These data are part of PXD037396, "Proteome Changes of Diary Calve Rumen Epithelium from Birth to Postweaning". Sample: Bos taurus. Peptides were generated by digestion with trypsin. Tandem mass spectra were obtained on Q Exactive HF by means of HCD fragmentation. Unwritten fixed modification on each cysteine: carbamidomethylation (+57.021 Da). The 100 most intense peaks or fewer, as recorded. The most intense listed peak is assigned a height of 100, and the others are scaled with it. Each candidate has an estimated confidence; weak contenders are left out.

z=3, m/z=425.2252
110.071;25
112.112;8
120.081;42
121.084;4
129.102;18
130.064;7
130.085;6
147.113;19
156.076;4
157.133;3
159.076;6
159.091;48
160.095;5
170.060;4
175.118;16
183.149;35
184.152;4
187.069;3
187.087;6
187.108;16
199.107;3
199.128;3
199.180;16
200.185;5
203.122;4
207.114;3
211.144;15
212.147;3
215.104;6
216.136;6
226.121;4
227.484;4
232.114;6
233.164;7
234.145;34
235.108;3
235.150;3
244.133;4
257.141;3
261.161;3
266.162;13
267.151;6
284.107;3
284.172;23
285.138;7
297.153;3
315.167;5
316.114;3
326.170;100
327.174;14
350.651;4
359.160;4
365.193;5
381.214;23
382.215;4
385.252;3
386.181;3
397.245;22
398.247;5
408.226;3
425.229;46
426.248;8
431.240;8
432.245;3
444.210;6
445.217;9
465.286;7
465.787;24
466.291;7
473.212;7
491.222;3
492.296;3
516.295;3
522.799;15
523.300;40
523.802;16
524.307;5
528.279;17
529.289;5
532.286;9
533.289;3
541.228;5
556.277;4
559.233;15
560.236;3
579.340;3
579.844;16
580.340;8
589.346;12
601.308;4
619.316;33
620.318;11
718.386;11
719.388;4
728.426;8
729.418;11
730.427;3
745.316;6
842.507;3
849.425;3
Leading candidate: [Delta:H(2)C(2)]-ALDVMVSTFHK
Assignment confidence: highly likely
Mods: an acetaldehyde adduct on the N-terminus
Mass error: +0.1 ppm
Share of listed intensity explained: 40%
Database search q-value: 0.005
Measured neutral mass: 1272.654 Da
Order not shown by the fragments: A1-L2
Peak labels:
326.17,b3
120.08,immonium F
183.15,a2
619.32,y5
110.07,immonium H
284.17,y2
147.11,y1
129.10,y1-H2O
211.14,b2
327.17,b3 iso1
266.16,y2-H2O
620.32,y5 iso1
718.39,y6
532.29,y4
431.24,y3
473.21,internal STFH
130.09,y1-NH3
556.28,b5
601.31,y5-H2O
184.15,a2 iso1
719.39,y6 iso1
121.08,immonium F iso1
849.43,y7
386.18,internal TFH
533.29,y4 iso1
432.25,y3 iso1
212.15,b2 iso1